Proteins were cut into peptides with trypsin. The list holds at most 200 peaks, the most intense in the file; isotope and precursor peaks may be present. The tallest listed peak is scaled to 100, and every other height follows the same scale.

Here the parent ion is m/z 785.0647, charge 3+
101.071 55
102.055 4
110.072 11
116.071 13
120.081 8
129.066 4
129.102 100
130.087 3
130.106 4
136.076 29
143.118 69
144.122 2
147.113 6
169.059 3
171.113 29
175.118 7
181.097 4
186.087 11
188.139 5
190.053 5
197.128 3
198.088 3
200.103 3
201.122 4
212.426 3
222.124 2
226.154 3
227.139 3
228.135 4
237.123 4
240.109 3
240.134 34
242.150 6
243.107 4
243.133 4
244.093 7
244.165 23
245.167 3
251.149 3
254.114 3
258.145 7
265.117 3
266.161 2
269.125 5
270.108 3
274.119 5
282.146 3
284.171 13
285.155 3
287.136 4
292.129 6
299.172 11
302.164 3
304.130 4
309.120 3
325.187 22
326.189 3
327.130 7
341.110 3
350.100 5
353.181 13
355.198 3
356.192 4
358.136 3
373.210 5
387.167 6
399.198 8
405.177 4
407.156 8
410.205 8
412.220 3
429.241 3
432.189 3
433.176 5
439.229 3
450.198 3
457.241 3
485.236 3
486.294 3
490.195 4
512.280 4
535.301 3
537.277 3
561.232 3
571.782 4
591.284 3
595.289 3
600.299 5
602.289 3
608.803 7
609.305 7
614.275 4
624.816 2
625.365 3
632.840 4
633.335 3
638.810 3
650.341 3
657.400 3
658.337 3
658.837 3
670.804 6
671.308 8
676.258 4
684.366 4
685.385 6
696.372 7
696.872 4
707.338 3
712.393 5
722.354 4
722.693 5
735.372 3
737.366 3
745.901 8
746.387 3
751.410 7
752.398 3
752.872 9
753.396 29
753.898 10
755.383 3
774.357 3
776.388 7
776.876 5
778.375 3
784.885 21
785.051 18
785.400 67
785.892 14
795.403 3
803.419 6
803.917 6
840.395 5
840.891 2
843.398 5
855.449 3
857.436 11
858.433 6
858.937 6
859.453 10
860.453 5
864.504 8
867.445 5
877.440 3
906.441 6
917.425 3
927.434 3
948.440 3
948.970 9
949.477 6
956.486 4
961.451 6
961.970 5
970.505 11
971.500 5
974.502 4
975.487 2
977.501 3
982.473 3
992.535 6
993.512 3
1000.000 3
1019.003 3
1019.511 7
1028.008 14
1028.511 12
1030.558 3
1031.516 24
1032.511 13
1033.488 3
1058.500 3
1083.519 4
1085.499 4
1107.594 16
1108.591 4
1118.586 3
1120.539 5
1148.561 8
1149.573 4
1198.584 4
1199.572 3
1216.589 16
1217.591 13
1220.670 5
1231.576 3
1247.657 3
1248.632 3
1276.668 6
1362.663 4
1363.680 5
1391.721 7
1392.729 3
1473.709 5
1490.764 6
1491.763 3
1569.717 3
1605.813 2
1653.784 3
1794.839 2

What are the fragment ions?
101.071 Q immonium, 102.055 E immonium, 110.072 H immonium, 116.071 y1, 136.076 Y immonium, 143.118 a2, 144.122 a2 isotope, 171.113 b2, 226.154 y2-H2O, 227.139 y2-NH3, 244.093 int GDA, 244.165 y2, 245.167 y2 isotope, 269.125 int QGT-H2O, 282.146 b3-NH3, 285.155 int GNL, 287.136 int QGT, 299.172 b3, 355.198 y3-H2O, 356.192 b4, 373.210 y3, 407.156 int YQD, 439.229 b5-H2O, 450.198 int QGTY, 457.241 b5, 486.294 y4, 602.289 b6-H2O, 685.385 y6, 696.372 y13^2, 696.872 y13^2 isotope, 745.901 y14^2, 803.419 y15^2, 803.917 y15^2 isotope, 840.395 y8-NH3, 857.436 y8, 858.433 y8 isotope, 867.445 y16^2, 948.970 y17^2, 949.477 y17^2 isotope, 970.505 y9, 971.500 y9 isotope, 982.473 b19-NH3^2, 1019.003 y19-H2O^2, 1019.511 y19-NH3^2, 1028.008 y19^2, 1028.511 y19^2 isotope, 1083.519 y20-NH3^2, 1107.594 y10, 1108.591 y10 isotope, 1148.561 y21^2, 1220.670 y11, 1391.721 y13, 1392.729 y13 isotope, 1605.813 y15

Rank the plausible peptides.
GLQGTYQDVGNLHIGDAQLEKP
Posterior probability: 0.99

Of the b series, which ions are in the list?
b2, b3, b4 and b5.

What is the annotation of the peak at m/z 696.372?
The ion y13^2 accounts for m/z 696.372: the last 13 residues (GNLHIGDAQLEKP), charge 2+.

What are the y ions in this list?
y1, y2, y3, y4, y6, y8, y9, y10, y11, y13, y14, y15, y16, y17, y19 and y21.